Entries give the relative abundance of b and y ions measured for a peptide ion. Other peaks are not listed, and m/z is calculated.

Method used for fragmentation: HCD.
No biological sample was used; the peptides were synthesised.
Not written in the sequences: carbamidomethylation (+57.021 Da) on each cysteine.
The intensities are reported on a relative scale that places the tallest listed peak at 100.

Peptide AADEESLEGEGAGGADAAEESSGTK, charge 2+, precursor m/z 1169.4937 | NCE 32
1307.5709=100 (y15)
1179.5125=83 (y13)
1493.6350=71 (y17)
737.3312=49 (y7)
479.2460=45 (y5)
808.3683=43 (y8)
1622.6776=40 (y18)
879.4054=40 (y9)
608.2886=39 (y6)
1250.5496=35 (y14)
1122.4910=25 (y12)
603.2256=23 (b6)
994.4324=23 (y10)
258.1085=22 (b3)
392.2140=20 (y4)

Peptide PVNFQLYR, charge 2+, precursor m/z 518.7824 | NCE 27
840.4363=100 (y6)
197.1284=28 (b2)
939.5047=27 (y7)
726.3933=18 (y5)
311.1714=13 (b3)
579.3250=10 (y4)
451.2664=6 (y3)
338.1823=5 (y2)
175.1190=4 (y1)
458.2398=3 (b4)
586.2984=2 (b5)
699.3824=1 (b6)
470.2560=1 (y7++)
420.7218=1 (y6++)
862.4457=1 (b7)

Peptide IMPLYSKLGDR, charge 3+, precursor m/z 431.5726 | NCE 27
524.7929=100 (y9++)
838.4418=30 (y7)
419.7245=17 (y7++)
590.3132=15 (y10++)
675.3784=15 (y6)
476.2665=14 (y8++)
460.2514=9 (y4)
245.1318=8 (b2)
347.1674=7 (y3)
175.1190=7 (y1)
951.5258=6 (y8)
588.3464=6 (y5)
338.1928=2 (y6++)
618.3320=1 (b5)
294.6768=1 (y5++)
342.1846=1 (b3)
230.6293=1 (y4++)
1048.5786=1 (y9)
290.1459=1 (y2)

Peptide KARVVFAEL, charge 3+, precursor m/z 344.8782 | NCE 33
132.1019=100 (y1)
554.3773=46 (b5)
701.4457=38 (b6)
772.4828=31 (b7)
277.6923=23 (b5++)
351.2265=16 (b6++)
455.3089=14 (b4)
386.7451=11 (b7++)
356.2405=9 (b3)

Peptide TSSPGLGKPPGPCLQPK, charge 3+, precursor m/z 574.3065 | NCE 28
723.4003=100 (y14++)
674.8739=53 (y13++)
589.8212=40 (y11++)
993.5186=38 (y9)
497.2629=35 (y9++)
766.9163=31 (y15++)
646.3632=27 (y12++)
244.1656=19 (y2)
147.1128=18 (y1)
189.0870=13 (b2)
739.3770=12 (b15++)
896.4658=7 (y8)
799.4131=6 (y7)
561.3104=5 (y10++)
276.1190=3 (b3)

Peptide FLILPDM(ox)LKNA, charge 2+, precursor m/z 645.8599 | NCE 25
804.3920=100 (y7)
261.1598=67 (b2)
374.2438=66 (b3)
917.4761=43 (y8)
1030.5602=33 (y9)
487.3279=19 (b4)
402.6996=11 (y7++)
459.2417=10 (y8++)

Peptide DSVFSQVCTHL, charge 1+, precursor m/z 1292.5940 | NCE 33
530.2391=100 (y4)
269.1608=93 (y2)
629.3076=48 (y5)
370.2085=41 (y3)
763.3621=32 (b7)
844.3982=30 (y7)
302.1347=30 (b3)
449.2031=27 (b4)
664.2937=24 (b6)
536.2351=17 (b5)
991.4666=16 (y8)
1161.4994=15 (b10)
757.3661=11 (y6)
1177.5670=10 (y10)
1090.5350=4 (y9)
923.3928=4 (b8)
203.0663=4 (b2)
1024.4404=3 (b9)

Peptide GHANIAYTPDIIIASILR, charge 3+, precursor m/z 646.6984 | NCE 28
672.4403=100 (y6)
559.3562=72 (y5)
785.5244=55 (y7)
828.3999=43 (b8)
727.3522=32 (b7)
488.3191=31 (y4)
1110.6881=30 (y10)
1040.4796=28 (b10)
1153.5636=25 (b11)
564.2889=20 (b6)
577.2855=17 (b11++)
898.6084=14 (y8)
555.8477=12 (y10++)
1013.6354=8 (y9)
175.1190=7 (y1)
414.7036=7 (b8++)
493.2518=7 (b5)
401.2871=6 (y3)
1266.6477=6 (b12)
520.7434=4 (b10++)

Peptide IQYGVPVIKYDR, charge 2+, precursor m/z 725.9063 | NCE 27
890.5094=100 (y7)
242.1499=50 (b2)
1209.6626=43 (y10)
605.3350=20 (y10++)
1046.5994=19 (y9)
462.2347=12 (b4)
561.3031=12 (b5)
445.7584=11 (y7++)
669.3643=11 (y11++)
175.1190=7 (y1)
581.3042=5 (y4)
405.2133=5 (b3)
694.3882=4 (y5)
989.5778=4 (y8)
453.2092=4 (y3)
523.8033=2 (y9++)
793.4567=2 (y6)
1276.6936=2 (b11)
290.1459=1 (y2)
495.2926=1 (y8++)
870.5084=1 (b8)
1337.7212=1 (y11)
757.4243=1 (b7)
658.3559=1 (b6)
1161.6666=1 (b10)
397.2320=1 (y6++)

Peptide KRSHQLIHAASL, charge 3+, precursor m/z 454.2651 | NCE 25
571.8307=100 (b10++)
219.1339=84 (y2)
500.7936=40 (b8++)
536.3121=40 (b9++)
615.3467=39 (b11++)
132.1019=26 (y1)
319.1801=15 (b5++)
255.1508=10 (b4++)
375.7221=10 (b6++)
509.2943=9 (b4)
290.1711=5 (y3)
426.7505=5 (y8++)
432.2641=4 (b7++)
611.3511=4 (y6)
724.4352=3 (y7)
361.2082=3 (y4)
498.2671=2 (y5)
110.0706=2 (immonium H)
863.5210=2 (b7)
852.4938=1 (y8)
616.8466=1 (y11++)
495.2800=1 (y9++)
750.4370=1 (b6)
285.2033=1 (b2)

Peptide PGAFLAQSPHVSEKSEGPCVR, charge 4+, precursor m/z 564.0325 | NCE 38
588.2922=100 (y5)
155.0815=96 (b2)
226.1186=89 (b3)
741.3619=59 (y13++)
804.3669=50 (y7)
1148.5365=47 (y10)
531.2708=37 (y4)
884.4258=36 (y16++)
373.1870=34 (b4)
692.8355=32 (y12++)
717.3348=30 (y6)
175.1190=25 (y1)
486.2711=24 (b5)
784.8779=23 (y14++)
1247.6049=20 (y11)
932.4619=18 (y8)
266.1390=17 (y4++)
434.2180=15 (y3)
940.9678=14 (y17++)
624.3061=14 (y11++)
557.3082=13 (b6)
574.7719=11 (y10++)
848.9072=9 (y15++)
1061.5044=9 (y9)
274.1874=8 (y2)
462.2261=8 (y12+++)
466.7346=8 (y8++)
1481.7166=7 (y13)
294.6497=7 (y5++)
494.5770=6 (y13+++)
1384.6638=5 (y12)
503.7589=5 (b10++)
685.3668=4 (b7)
719.3566=3 (y20+++)
589.9529=3 (y16+++)
566.2739=3 (y15+++)
661.3304=3 (b13++)
772.3988=3 (b8)
1568.7485=2 (y14)
1006.5105=2 (b10)
1014.5020=2 (y18++)
523.5877=2 (y14+++)
627.6476=2 (y17+++)

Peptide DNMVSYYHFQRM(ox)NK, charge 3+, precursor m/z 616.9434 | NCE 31
695.3221=100 (y10++)
230.0771=75 (b2)
744.8563=52 (y11++)
810.3765=27 (y12++)
361.1176=14 (b3)
651.8060=12 (y9++)
839.4193=11 (y6)
488.7427=9 (y7++)
976.4781=8 (y7)
570.2744=8 (y8++)
692.3508=5 (y5)
147.1128=3 (y1)

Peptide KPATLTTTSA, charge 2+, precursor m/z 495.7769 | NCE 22
814.4669=100 (b8)
177.0870=88 (y2)
713.4192=32 (b7)
451.2531=22 (b9++)
278.1347=17 (y3)
612.3715=17 (b6)
901.4989=15 (b9)
398.2398=10 (b4)
511.3239=10 (b5)
379.1823=7 (y4)
407.7371=7 (b8++)
480.2300=6 (y5)
593.3141=4 (y6)
297.1921=2 (b3)
226.1550=2 (b2)

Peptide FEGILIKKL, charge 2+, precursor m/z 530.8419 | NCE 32
784.5655=100 (y7)
277.1183=82 (b2)
334.1397=68 (b3)
388.2918=53 (y3)
614.4600=51 (y5)
260.1969=44 (y2)
501.3759=30 (y4)
913.6081=27 (y8)
392.7864=16 (y7++)
447.2238=15 (b4)
132.1019=14 (y1)
457.3077=14 (y8++)
560.3079=12 (b5)
727.5440=8 (y6)
307.7336=4 (y5++)
673.3920=4 (b6)
929.5818=2 (b8)